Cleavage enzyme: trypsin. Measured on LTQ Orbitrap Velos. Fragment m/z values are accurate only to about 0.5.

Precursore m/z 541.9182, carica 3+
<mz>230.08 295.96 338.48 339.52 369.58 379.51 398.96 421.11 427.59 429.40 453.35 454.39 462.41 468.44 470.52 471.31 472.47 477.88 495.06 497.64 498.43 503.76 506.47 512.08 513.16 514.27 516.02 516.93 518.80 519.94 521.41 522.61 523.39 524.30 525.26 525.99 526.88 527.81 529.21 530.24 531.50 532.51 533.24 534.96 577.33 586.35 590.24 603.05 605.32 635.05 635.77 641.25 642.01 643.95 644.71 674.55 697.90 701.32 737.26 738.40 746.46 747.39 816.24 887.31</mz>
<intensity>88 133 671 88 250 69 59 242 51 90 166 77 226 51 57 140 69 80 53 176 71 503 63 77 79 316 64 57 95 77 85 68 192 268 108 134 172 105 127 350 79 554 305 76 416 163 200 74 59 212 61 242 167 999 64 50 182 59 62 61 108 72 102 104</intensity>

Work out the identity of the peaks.
643.95,b11^2
338.48,y2
503.76,y12^3
577.33,y9^2
641.25,y10^2
462.41,y7^2
635.05,b11-18^2
590.24,y4
697.90,y11^2
526.88,y8^2
453.35,y3 or b4-18
586.35,b10^2
471.31,b4
295.96,y4^2
887.31,b8
230.08,b2
701.32,b6

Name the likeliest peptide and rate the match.
- DNLKTEGEFHDYR [near certain, 99%]

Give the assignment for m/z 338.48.
That's y2 at m/z 338.48, in other words the last 2 residues (YR), charge 1+.